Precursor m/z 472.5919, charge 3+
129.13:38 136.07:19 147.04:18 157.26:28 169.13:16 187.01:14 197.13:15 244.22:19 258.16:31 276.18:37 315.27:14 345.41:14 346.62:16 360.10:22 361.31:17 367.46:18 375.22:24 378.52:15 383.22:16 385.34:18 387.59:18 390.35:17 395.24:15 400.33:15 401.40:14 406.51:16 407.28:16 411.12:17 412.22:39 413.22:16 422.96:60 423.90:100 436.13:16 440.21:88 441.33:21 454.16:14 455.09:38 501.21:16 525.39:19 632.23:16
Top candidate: RSPVIGSSLENEK [very high, 98%]
Explained intensity: 30%; Bonds covered: 7 of 12; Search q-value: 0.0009; Organism: Saccharomyces cerevisiae; Neutral mass: 1414.754 Da; Residues the ladder does not order: R1-S2, P3-V4, I5-S7, L9-E10
Fragment assignments: 129.13 [a(1) or y(1)-H2O] | 147.04 [y(1)] | 244.22 [b(2)] | 276.18 [y(2)] | 360.10 [y(6) 2+] | 390.35 [y(3)] | 440.21 [b(4)] | 441.33 [b(4) 13C] | 501.21 [y(4)-H2O] | 632.23 [y(5)]

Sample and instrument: Sample organism: Saccharomyces cerevisiae. Digestion was done with trypsin. Instrument used: Orbitrap Fusion Lumos. The fragment scans are low resolution (about ±0.5 m/z).